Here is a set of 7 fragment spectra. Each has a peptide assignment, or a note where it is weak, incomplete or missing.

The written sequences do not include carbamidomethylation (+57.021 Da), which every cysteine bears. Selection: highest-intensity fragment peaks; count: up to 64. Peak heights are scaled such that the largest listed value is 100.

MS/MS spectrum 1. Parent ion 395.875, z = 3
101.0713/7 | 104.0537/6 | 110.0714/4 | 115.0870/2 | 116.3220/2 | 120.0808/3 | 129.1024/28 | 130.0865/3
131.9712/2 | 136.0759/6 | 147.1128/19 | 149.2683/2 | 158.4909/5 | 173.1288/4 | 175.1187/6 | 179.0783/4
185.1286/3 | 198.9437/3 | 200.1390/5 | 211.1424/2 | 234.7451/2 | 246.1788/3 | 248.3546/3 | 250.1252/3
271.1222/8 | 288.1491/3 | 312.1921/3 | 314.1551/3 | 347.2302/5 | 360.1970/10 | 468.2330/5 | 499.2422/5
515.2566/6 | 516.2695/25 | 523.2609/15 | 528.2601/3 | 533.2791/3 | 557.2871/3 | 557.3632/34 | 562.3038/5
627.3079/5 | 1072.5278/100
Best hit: ELQQQVDPTK, weak
Peak labels: 129.1024 y1-H2O+, 147.1128 y1+, 101.0713 immonium Q, 499.2422 b4+, 627.3079 b5+, 130.0865 y1-NH3+

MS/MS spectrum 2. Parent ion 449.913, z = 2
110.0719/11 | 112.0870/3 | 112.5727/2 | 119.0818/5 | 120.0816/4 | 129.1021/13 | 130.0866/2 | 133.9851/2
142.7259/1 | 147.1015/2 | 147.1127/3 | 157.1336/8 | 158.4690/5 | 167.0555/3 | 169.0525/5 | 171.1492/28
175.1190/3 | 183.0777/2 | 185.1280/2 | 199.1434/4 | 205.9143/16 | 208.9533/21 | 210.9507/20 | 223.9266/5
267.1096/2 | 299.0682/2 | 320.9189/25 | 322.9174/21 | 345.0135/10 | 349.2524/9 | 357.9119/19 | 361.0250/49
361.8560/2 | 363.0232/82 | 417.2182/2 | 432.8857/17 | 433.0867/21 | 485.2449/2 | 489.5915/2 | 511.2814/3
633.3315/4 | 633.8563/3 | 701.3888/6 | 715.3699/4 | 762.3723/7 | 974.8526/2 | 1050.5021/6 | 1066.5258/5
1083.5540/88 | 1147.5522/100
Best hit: unassigned

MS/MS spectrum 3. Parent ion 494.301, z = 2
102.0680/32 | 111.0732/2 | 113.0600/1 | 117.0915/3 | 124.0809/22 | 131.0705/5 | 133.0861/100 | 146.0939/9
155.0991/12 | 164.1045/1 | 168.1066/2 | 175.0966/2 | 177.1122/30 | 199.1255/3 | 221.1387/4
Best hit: none found

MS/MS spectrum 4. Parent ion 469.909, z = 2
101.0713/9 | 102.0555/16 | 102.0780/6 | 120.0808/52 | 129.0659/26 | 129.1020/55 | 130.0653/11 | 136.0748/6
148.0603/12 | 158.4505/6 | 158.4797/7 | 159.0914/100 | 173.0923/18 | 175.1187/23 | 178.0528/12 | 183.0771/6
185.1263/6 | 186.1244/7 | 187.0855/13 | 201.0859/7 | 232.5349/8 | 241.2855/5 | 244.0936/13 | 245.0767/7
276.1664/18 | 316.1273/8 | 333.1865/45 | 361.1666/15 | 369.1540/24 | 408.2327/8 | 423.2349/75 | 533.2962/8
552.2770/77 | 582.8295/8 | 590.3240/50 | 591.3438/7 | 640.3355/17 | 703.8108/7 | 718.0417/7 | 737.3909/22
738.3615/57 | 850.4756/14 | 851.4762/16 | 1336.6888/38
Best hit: not identified

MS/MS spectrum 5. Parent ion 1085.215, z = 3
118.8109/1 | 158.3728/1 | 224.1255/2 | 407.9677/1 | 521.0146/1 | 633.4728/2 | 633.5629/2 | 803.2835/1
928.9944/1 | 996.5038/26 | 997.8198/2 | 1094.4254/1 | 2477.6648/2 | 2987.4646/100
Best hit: HEGQTMIAKAGDVMFIPKGSSIEFGTTSSVK, weak
Peak labels: 2987.4646 y29+, 996.5038 b9+

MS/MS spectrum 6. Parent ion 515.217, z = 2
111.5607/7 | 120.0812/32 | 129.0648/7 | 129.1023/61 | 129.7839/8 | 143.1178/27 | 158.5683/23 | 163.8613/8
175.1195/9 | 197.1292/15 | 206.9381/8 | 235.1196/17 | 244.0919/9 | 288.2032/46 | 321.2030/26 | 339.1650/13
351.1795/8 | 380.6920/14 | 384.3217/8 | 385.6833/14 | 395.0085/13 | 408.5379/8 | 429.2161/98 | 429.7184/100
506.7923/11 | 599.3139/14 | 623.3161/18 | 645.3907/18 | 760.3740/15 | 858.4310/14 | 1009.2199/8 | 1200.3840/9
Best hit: unknown

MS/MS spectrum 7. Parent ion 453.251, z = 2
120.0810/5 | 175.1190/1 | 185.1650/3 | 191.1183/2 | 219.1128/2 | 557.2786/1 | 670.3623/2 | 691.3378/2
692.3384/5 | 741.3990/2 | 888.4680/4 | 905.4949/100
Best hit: FAIREGGR, moderate
Peak labels: 905.4949 prec+, 120.0810 immonium F, 670.3623 y6-NH3+, 191.1183 a2+, 741.3990 y7-NH3+, 219.1128 b2+, 557.2786 y5-NH3+, 175.1190 y1+

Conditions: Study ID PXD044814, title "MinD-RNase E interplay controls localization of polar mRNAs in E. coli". Derived from Escherichia coli. Peptides were produced with trypsin as the protease. Which instrument? Q Exactive Plus. Fragment m/z values are singly charged equivalents where a charge could be assigned, and as recorded otherwise.